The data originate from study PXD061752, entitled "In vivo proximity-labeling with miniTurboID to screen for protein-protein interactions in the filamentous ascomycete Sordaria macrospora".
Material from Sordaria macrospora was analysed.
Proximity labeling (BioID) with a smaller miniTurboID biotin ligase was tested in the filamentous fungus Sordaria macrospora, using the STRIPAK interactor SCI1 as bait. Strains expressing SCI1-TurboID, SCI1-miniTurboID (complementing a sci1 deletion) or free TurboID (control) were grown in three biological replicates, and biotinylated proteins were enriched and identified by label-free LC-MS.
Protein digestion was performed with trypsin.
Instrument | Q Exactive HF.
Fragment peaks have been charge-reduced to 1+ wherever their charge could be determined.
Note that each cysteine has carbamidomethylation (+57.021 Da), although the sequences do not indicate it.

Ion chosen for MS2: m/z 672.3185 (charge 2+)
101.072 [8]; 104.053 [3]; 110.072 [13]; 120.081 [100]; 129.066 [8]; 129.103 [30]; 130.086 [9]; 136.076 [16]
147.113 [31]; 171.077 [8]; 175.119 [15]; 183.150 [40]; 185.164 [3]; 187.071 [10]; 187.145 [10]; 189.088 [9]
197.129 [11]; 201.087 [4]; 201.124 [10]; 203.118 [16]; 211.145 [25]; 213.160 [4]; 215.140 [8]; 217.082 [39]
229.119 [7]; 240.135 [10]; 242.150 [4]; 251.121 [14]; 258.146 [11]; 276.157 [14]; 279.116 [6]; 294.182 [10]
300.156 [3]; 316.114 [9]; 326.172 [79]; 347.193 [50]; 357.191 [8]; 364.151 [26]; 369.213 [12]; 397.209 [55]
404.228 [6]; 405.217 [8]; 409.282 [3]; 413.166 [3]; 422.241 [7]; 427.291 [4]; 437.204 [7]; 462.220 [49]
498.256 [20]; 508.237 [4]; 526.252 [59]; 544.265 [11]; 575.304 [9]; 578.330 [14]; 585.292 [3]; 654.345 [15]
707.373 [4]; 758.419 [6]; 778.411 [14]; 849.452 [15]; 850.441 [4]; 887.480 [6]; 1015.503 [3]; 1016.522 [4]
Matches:
1) TDFMAAEGVQFK [secure, 99%]
Modified residues: none
Formula: C60H90N14O19S
Precursor mass error: -0.2 ppm
Share of listed intensity explained: 32%
Backbone bonds with an ion: 9 of 11
From protein: Glutamate synthase [NADH] (SMACR_02431, A0A8S8ZNE8)
Organism: Sordaria macrospora
Neutral mass: 1342.622 Da
Fragment matches: 120.081 is F immonium, 217.082 is b2, 147.113 is y1, 129.103 is y1-18, 364.151 is b3, 849.452 is y8, 778.411 is y7, 578.330 is y5, 294.182 is y2, 189.088 is a2, 130.086 is y1-17, 101.072 is Q immonium, 405.217 is y3-17, 422.241 is y3, 404.228 is y3-18, 707.373 is y6, 104.053 is M immonium